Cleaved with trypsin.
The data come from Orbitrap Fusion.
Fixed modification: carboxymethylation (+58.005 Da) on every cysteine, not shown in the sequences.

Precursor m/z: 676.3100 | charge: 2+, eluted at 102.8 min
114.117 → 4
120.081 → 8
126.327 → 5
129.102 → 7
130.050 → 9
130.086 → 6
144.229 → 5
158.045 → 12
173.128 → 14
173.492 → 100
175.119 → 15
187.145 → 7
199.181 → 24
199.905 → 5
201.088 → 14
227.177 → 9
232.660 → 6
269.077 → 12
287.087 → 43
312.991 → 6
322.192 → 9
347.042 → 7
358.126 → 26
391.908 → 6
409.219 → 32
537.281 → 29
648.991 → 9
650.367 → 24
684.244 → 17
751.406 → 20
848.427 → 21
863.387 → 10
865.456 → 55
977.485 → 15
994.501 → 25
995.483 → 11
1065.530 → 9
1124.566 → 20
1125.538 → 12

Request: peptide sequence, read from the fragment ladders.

For the precursor at m/z 676.3100 in charge state 2+, the neutral mass is 1350.605 Da.

y series, reading in from the C-terminus, initial value water plus a proton (19.018):
y1 175.119: +156.101 = R
y2 322.192: +147.073 = F
y3 409.219: +87.027 = S
y4 537.281: +128.062 = Q
y5 650.367: +113.086 = L/I
y6 751.406: +101.039 = T
y7 865.456: +114.050 = N
y8 994.501: +129.045 = E
y9 1065.530: +71.029 = A
How far from the last y ion to MH+? 286.08 = an open gap

b series from the N-terminal end, starting value H+ (1.007):
b1 158.045: +157.038 = E with the terminal +27.99
b2 287.087: +129.042 = E
b3 358.126: +71.039 = A

Peptide match [Formyl]-EEAENTLQSFR; calc. mass 1350.605 Da. The ladders do not distinguish L from I.

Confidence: 0.90
Fragment annotation: 120.081 imm. F, 130.050 a1, 158.045 b1, 175.119 y1, 201.088 internal-EA, 269.077 b2-H2O, 287.087 b2, 322.192 y2, 358.126 b3, 409.219 y3, 537.281 y4, 650.367 y5, 684.244 b6-H2O, 751.406 y6, 848.427 y7-NH3, 865.456 y7, 977.485 y8-NH3, 994.501 y8, 1065.530 y9